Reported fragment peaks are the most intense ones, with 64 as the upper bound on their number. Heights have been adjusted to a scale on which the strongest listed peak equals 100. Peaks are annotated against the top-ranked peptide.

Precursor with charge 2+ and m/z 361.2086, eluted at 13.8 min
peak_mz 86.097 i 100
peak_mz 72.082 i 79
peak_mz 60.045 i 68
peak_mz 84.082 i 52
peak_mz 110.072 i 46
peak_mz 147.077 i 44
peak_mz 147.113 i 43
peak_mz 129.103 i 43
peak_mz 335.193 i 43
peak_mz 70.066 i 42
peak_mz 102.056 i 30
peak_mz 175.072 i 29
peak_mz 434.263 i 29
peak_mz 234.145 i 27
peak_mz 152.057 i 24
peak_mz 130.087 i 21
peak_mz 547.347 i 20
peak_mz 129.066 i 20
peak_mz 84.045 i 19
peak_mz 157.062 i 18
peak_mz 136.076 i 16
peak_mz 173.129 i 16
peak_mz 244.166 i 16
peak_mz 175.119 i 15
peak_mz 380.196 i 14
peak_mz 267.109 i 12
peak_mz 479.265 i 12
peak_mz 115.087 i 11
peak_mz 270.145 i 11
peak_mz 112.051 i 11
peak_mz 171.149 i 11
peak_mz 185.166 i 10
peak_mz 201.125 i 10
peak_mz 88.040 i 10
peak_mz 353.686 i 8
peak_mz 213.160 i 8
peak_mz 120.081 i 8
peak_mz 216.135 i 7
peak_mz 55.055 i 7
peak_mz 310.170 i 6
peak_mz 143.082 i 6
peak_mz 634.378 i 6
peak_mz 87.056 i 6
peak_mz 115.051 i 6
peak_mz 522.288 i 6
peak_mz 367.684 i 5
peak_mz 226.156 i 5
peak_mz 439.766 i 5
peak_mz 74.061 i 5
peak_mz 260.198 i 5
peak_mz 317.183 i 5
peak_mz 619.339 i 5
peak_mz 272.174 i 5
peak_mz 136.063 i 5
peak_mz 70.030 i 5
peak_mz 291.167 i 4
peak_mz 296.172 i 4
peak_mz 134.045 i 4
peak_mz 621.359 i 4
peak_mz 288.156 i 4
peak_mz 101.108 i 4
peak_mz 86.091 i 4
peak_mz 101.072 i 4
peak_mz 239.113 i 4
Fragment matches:
Imm-L/I: 86.097
Imm-V: 72.082
a1: 60.045
Imm-K-NH3: 84.082
a2: 147.077
y1: 147.113
y1-H2O: 129.103
y3: 335.193
b2: 175.072
y4: 434.263
y2: 234.145
y1-NH3: 130.087
y5: 547.347
b2-H2O: 157.062
internal SL-CO: 173.129
b3-H2O: 270.145
internal LV-CO: 185.166
internal SL: 201.125
internal LV: 213.160
y2-H2O: 216.135
y6: 634.378
Imm-T: 74.061
y3-H2O: 317.183
b3: 288.156
Imm-K: 101.108
Rank 1: SSLVTSK
Confidence: secure
Theoretical neutral mass: 720.4018 Da
Bond coverage: 6 of 6
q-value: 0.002
Protein's organism: Homo sapiens
Measured neutral mass: 720.403 Da

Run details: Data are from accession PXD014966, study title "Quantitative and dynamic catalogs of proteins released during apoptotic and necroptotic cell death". Sample species: Homo sapiens. Urea denaturation and sonication, DTT reduction, iodoacetamide alkylation, LysC/trypsin overnight digestion, C18 StageTip cleanup; label-free LC-MS/MS on Orbitrap instruments. The sample: treatment: vehicle (DMSO); time: 7 h; method: label-free. Digestion enzyme: trypsin. MS/MS fragmentation: HCD.